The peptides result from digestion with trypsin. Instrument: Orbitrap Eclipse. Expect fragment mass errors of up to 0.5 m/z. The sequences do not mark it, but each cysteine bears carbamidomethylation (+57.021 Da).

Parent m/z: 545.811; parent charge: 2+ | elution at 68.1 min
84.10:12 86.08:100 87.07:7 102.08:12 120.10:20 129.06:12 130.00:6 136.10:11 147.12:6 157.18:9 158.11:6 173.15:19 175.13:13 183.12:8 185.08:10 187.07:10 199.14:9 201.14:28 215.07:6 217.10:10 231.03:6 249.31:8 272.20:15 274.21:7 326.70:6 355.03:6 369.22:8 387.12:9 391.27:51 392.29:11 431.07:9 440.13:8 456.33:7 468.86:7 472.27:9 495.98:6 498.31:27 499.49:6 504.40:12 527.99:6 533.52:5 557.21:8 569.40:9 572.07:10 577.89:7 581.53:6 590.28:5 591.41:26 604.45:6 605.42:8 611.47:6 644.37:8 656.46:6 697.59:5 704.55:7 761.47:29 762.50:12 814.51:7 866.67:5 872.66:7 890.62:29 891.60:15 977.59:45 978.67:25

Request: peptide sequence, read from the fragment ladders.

Since the precursor at m/z 545.811 has charge 2+, its neutral mass is 1089.607 Da.

y ions, from the C-terminus, starting at water plus a proton (19.018):
y1 147.12: +128.10 = K/Q
y3 391.27: +244.15 = a gap that fits D + E, or F + P, or L/I + M, or M(+15.99) + P (order open)
y4 504.40: +113.13 = L/I
y5 591.41: +87.01 = S
y6 704.55: +113.14 = L/I
y7 761.47: +56.92 = G
y8 890.62: +129.15 = E
y9 977.59: +86.97 = S
Last y ion to MH+: 113.02 = L/I

We read the b series from the N-terminus, starting from a proton (1.007):
b2 201.14: +200.13 = a gap that fits A + E, or L/I + S, or T + V (order open)
b? 387.12: +185.98 = a gap that fits W, or A + D, or E + G, or S + V (order open)

Result: LSEGLSL<gap 244.15>(K/Q), incomplete where a mass is shown. Leu and Ile weigh the same, so both are written L.

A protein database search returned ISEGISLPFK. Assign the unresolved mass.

244.15: PF, 244.121 by calculation
Whole peptide: calculated 1089.607 Da, measured 1089.607.

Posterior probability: 0.99
Peaks accounted for: imm(F) = 120.10; y1-18 = 129.06; y1 = 147.12; a2 = 173.15; b2-18 = 183.12; b2 = 201.14; b4-18 = 369.22; b4 = 387.12; y3 = 391.27; y3 M+1 = 392.29; y4 = 504.40; b6-18 = 569.40; y5 = 591.41; y6 = 704.55; y7 = 761.47; y7 M+1 = 762.50; y8-18 = 872.66; y8 = 890.62; y8 M+1 = 891.60; y9 = 977.59; y9 M+1 = 978.67